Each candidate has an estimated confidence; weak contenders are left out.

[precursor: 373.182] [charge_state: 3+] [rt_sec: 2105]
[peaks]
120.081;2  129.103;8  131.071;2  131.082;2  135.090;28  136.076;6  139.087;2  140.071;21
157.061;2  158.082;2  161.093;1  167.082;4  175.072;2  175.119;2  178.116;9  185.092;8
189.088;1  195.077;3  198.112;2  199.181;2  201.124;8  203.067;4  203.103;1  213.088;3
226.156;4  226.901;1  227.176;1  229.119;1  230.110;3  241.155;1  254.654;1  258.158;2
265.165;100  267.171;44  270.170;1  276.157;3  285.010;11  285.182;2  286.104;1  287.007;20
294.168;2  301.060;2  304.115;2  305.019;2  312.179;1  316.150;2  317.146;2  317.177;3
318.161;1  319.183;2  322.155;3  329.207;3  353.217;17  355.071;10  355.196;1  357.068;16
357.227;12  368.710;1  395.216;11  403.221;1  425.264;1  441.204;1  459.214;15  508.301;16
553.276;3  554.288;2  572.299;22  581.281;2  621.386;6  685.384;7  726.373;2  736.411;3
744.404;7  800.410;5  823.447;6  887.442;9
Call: ETSDILHRM(ox), 90%
Molecular formula: C45H76N14O17S; Explained intensity: 22%; Protein: Serine/threonine-protein kinase TBK1 (TBK1, Q9UHD2); Location: 301-309; Precursor neutral mass: 1116.524 Da
Assigned peaks: 198.112 = y3-CH4SO^2, 203.103 = a2, 213.088 = b2-H2O, 230.110 = y3^2, 258.158 = y2-CH4SO, 322.155 = y2, 395.216 = y3-CH4SO, 441.204 = y3-H2O, 459.214 = y3, 508.301 = y4-CH4SO, 554.288 = y4-H2O, 572.299 = y4, 621.386 = y5-CH4SO, 685.384 = y5, 736.411 = y6-CH4SO, 800.410 = y6, 823.447 = y7-CH4SO, 887.442 = y7

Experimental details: The material is from Homo sapiens. Experimental condition: material: lung tumor tissue; clinical group: non-small cell lung carcinoma; extract: MHC class I immunoprecipitation (W6/32), eluted peptides. No protease was used to prepare these peptides. Recorded on orbitrap.